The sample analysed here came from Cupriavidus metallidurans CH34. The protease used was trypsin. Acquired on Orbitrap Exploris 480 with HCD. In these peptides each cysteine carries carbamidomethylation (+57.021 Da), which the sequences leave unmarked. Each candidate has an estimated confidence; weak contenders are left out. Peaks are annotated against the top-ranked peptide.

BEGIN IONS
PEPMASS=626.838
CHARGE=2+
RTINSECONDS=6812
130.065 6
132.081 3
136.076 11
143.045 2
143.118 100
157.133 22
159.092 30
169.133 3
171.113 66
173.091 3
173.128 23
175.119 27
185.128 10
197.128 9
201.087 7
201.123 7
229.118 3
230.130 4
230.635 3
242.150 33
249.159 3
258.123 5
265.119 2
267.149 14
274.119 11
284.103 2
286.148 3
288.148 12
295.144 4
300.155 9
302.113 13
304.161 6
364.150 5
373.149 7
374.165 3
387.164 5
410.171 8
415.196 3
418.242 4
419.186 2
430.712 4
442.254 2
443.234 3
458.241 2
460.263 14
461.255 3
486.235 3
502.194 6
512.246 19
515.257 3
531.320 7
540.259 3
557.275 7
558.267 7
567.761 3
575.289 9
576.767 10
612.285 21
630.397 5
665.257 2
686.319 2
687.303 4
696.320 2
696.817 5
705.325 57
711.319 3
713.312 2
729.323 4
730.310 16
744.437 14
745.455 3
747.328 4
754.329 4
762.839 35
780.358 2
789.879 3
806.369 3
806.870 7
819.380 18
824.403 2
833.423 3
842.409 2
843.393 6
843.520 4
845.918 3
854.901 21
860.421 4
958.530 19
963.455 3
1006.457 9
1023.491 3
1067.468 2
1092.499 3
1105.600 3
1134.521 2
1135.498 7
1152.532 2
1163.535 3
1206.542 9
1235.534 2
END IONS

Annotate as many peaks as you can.
y1 (175.119) | a2 (267.149) | b2 (295.144) | b3 (410.171) | y4 (418.242) | y5 (531.320) | y6 (630.397) | b6-NH3 (705.325) | y7 (744.437) | y9 (958.530) | y10 (1105.600)

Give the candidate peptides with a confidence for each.
FFDVNVLSGVR, high
Likely co-fragmented peptide: GLALDWAEYIGDDRER (3+), giving b2 (171.113) | b3 (242.150) | y2 (304.161) | y3 (460.263) | y4 (575.289) | y7 (860.421) | y8 (1023.491) | y9 (1152.532)